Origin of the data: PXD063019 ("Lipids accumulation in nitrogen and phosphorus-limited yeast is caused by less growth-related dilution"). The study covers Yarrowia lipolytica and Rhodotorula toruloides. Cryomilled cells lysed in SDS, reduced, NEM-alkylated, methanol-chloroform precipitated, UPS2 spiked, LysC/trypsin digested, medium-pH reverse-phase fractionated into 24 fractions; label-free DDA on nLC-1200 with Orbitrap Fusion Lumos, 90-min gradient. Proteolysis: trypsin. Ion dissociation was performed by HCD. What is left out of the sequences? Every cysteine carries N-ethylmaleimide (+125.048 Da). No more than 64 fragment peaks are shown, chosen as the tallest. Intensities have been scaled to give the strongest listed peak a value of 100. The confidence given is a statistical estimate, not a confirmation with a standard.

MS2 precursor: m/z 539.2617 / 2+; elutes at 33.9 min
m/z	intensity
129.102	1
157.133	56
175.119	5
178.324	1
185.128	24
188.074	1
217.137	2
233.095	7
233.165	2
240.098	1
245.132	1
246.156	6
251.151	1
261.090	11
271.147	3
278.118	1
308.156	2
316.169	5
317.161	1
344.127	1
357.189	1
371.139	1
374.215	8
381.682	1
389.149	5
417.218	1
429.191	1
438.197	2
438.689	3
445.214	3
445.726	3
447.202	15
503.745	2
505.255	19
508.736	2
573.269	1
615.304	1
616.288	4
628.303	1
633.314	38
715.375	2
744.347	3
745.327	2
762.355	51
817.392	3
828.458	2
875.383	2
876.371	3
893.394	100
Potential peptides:
#1 AIMEQMQAR 0.99
Mods: none | Error: -1.7 ppm | Explained intensity: 93% | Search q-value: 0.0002 | Measured neutral mass: 1076.509 Da
Fragment ions: {"175.119": "y1", "246.156": "y2", "374.215": "y3", "505.255": "y4", "633.314": "y5", "317.161": "y5^2", "762.355": "y6", "381.682": "y6^2", "893.394": "y7", "447.202": "y7^2", "503.745": "y8^2", "185.128": "b2", "316.169": "b3", "445.214": "b4", "573.269": "b5", "357.189": "y3-NH3", "616.288": "y5-NH3", "744.347": "y6-H2O", "745.327": "y6-NH3", "875.383": "y7-H2O", "876.371": "y7-NH3", "438.197": "y7-H2O^2", "438.689": "y7-NH3^2", "157.133": "a2", "417.218": "a4", "217.137": "IM-CO internal", "233.095": "ME-CO internal", "245.132": "IM internal", "261.090": "ME internal", "371.139": "MEQ-H2O internal", "389.149": "MEQ internal"}